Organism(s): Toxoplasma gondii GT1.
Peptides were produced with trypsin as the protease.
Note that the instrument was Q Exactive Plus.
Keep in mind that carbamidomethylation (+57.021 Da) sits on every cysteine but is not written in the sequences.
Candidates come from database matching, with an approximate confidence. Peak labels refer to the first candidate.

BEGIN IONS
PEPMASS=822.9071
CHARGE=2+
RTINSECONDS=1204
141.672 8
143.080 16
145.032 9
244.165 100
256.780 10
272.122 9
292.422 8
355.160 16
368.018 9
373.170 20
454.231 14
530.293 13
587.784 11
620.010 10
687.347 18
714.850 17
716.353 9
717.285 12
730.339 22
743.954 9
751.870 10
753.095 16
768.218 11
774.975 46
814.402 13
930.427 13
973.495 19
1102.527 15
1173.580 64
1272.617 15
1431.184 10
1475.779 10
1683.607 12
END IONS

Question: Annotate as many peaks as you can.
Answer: 244.165 [y2 +PK] | 530.293 [y5 +QSA] | 716.353 [y7 +GE] | 973.495 [y9 +KE] | 1102.527 [y10 +E] | 1173.580 [y11 +A] | 687.347 [y13^2 +TV] | 751.870 [y14^2 +E] | 143.080 [b2 +AA] | 272.122 [b3 +E] | 373.170 [b4 +T] | 355.160 [b4-H2O] | 454.231 [b5-H2O] | 814.402 [parent-NH3^2]

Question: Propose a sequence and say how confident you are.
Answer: AAETVAEKEGEQSAPK
Estimated probability: 99%

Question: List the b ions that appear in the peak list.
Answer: b2, b3 and b4.

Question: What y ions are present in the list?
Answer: y2, y5, y7, y9, y10, y11, y13 and y14.

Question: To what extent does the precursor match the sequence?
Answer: That is an error of -0.4 ppm, since the calculated m/z is 822.9074.

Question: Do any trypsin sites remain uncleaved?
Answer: 1; cleavage was missed after K8.